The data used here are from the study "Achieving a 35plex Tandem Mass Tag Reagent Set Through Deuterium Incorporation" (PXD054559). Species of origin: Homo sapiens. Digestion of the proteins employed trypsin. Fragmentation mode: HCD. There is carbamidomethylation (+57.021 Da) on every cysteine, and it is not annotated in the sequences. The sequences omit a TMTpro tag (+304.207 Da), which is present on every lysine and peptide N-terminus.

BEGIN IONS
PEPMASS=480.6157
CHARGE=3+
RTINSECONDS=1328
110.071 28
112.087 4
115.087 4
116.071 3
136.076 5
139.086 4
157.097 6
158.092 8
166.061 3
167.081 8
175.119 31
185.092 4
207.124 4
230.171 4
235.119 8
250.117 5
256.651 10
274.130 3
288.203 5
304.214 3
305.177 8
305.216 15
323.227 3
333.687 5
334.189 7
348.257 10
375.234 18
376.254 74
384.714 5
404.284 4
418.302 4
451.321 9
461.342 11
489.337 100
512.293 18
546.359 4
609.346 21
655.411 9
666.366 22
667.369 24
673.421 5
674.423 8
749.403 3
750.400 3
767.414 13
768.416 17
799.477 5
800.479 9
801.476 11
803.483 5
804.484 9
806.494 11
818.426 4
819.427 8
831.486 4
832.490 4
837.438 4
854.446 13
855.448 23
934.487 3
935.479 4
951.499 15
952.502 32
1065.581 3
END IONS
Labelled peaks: 175.119 (y1 +R) | 288.203 (y2 +L) | 375.234 (y3 +S) | 512.293 (y4 +H) | 256.651 (y4(2+)) | 609.346 (y5 +P) | 305.177 (y5(2+)) | 666.366 (y6 +G) | 333.687 (y6(2+)) | 767.414 (y7 +T) | 854.446 (y8 +S) | 951.499 (y9 +P) | 376.254 (b1 +A) | 489.337 (b2 +L) | 673.421 (b4 +PS) | 831.486 (b6 +TG) | 158.092 (y1-NH3) | 749.403 (y7-H2O) | 655.411 (b4-H2O) | 348.257 (a1) | 461.342 (a2) | 157.097 (int PS-CO) | 167.081 (int PS-H2O) | 185.092 (int PS) | 207.124 (int PH-CO) | 235.119 (int PH) | 110.071 (imm. H) | 112.087 (imm. R-NH3) | 305.216 (whole tag)
Sequences that fit:
* ALPSTGPHSLR | firm, 99%
Molecular formula: C57[13C]7H107N17[15N]2O18
Calculated mass: 1438.8217 Da
Precursor mass error: +2.5 ppm
Explained intensity: 65%
Bond coverage: 10 of 10
Species: Homo sapiens
Neutral mass: 1438.825 Da